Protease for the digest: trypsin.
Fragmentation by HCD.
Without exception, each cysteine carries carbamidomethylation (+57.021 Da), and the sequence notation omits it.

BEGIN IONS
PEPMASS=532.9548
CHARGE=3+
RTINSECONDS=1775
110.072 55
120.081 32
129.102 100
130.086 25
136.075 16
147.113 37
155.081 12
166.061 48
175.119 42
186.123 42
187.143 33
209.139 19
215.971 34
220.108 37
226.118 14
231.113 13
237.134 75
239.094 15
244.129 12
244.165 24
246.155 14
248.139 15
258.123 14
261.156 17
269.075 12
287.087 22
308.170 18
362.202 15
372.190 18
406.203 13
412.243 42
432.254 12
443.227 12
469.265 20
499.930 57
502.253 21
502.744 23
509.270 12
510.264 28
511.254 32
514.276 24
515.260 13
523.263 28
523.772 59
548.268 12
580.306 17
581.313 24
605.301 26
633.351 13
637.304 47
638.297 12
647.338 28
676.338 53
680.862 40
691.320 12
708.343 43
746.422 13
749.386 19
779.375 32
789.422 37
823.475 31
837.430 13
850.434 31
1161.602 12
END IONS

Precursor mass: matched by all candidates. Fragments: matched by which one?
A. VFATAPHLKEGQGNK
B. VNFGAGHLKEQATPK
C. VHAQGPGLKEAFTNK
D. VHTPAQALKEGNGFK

The answer is C.

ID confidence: 99%
Annotated peaks: 129.10 y(1)-H2O+ | 237.13 b(2)+ | 499.93 y(14)+++ | 110.07 imm H | 680.86 y(13)++ | 147.11 y(1)+ | 120.08 imm F | 130.09 y(1)-NH3+ | 581.31 y(11)++ | 209.14 a(2)+ | 749.39 y(14)++ | 372.19 b(8)-NH3++ | 308.17 b(3)+ | 580.31 y(5)+ | 261.16 y(2)+ | 362.20 y(3)+ | 837.43 y(7)+ | 244.13 y(2)-NH3+ | 509.27 y(4)+